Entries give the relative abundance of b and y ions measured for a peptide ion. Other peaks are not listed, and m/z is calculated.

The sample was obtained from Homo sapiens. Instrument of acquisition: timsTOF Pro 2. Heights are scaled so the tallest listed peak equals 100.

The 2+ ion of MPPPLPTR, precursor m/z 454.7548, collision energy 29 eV
```
680.409, 100 y6
326.153, 56 b3
373.219, 54 y3
486.303, 46 y4
583.356, 41 y5
777.462, 37 y7
```

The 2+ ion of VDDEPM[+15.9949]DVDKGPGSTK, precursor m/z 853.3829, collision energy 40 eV
```
703.260, 100 b6
789.410, 93 y8
674.383, 66 y7
1003.505, 57 y10
1032.383, 55 b9
1247.594, 51 y12
917.356, 48 b8
1160.478, 41 b10
1217.499, 28 b11
1150.541, 24 y11
```

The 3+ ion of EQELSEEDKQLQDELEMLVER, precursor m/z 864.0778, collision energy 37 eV
```
729.341, 100 b12^2+
972.439, 68 b16^2+
1261.609, 68 y10
937.962, 59 y15^2+
1133.551, 57 y9
1167.062, 55 y19^2+
647.354, 54 y5
500.235, 53 b4
889.481, 41 y7
```

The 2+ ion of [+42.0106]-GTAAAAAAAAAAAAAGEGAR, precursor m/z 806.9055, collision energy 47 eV
```
485.235, 100 b6
627.310, 78 b8
556.273, 78 b7
698.347, 75 b9
414.198, 68 b5
272.124, 60 b3
1128.576, 60 y14
343.161, 58 b4
1199.613, 51 y15
631.316, 51 y7
702.353, 51 y8
769.384, 49 b10
915.464, 48 y11
911.458, 45 b12
986.501, 44 y12
303.178, 40 y3
844.427, 40 y10
840.421, 39 b11
1057.538, 39 y13
560.279, 34 y6
773.390, 32 y9
1270.650, 32 y16
489.242, 6 y5
```

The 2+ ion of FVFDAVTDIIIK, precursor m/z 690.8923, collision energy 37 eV
```
1134.641, 100 y10
801.508, 74 y7
872.545, 49 y8
987.572, 49 y9
702.440, 42 y6
373.281, 28 y3
394.213, 23 b3
486.365, 22 y4
601.392, 20 y5
580.277, 20 b5
260.197, 18 y2
247.144, 17 b2
1233.709, 17 y11
679.345, 14 b6
509.239, 14 b4
780.393, 12 b7
895.420, 12 b8
1008.504, 11 b9
1234.672, 8 b11
1121.588, 8 b10
```

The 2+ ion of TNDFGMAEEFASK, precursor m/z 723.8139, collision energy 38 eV
```
969.435, 100 y9
478.193, 64 b4
710.336, 46 y6
1116.503, 45 y10
781.373, 41 y7
912.413, 32 y8
331.125, 31 b3
1231.530, 26 y11
305.182, 26 y3
666.255, 25 b6
452.250, 24 y4
581.293, 21 y5
535.215, 21 b5
995.378, 20 b9
1213.483, 17 b11
737.292, 15 b7
```

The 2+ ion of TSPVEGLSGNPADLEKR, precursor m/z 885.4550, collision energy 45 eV
```
1086.554, 100 y10
303.214, 89 y2
1256.659, 65 y12
660.367, 64 y5
545.341, 60 y4
514.251, 57 b5
828.457, 56 y7
1225.570, 53 b13
942.453, 42 b10
1199.638, 28 y11
1385.702, 22 y13
684.356, 18 b7
999.522, 9 y9
```